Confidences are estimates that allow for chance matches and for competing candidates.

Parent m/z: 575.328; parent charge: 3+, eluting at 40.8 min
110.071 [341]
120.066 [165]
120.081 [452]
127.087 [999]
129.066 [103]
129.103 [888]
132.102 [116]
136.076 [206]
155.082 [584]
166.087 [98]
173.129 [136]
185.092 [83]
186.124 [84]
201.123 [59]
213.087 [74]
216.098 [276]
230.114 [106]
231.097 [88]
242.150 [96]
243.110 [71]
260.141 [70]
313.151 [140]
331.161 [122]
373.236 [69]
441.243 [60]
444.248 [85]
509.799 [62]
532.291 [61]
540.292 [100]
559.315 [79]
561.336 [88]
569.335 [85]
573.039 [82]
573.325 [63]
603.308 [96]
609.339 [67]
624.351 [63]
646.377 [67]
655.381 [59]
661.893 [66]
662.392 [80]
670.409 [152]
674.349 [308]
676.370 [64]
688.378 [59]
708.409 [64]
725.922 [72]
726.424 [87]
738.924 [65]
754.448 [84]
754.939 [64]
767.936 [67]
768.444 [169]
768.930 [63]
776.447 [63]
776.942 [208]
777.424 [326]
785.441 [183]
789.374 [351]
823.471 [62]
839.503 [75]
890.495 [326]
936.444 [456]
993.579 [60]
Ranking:
* GPPGTGKTLLAKAVANQT (90%)
Formula: C75H130N22O24
Theoretical neutral mass: 1722.9628 Da
Matched intensity: 34%
Bond coverage: 6 of 17
Source protein: 26S proteasome regulatory subunit 4 (PSMC1, P62191)
Protein's organism: Homo sapiens
Residues the ladder does not order: G1-P2, P3-G4, T5-A11, A13-N16
Annotated peaks: 120.066 -> y1 +T, 603.308 -> y6, 708.409 -> y14^2, 785.441 -> y16^2 +PG, 155.082 -> b2 +GP, 993.579 -> b11, 561.336 -> b12^2 +K, 738.924 -> b16^2, 230.114 -> y2-18, 231.097 -> y2-17, 776.447 -> y16-18^2, 776.942 -> y16-17^2, 127.087 -> a2, 569.335 -> precursor-18^3, 216.098 -> GTG internal, 242.150 -> AVA internal, 313.151 -> PGTG internal, 441.243 -> PGTGK internal

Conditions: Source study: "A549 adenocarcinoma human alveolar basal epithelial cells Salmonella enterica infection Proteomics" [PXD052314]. Organisms in this study: Escherichia coli and Homo sapiens. No protease was used to prepare these peptides. Precursors were fragmented using HCD; instrument: Orbitrap Exploris 480.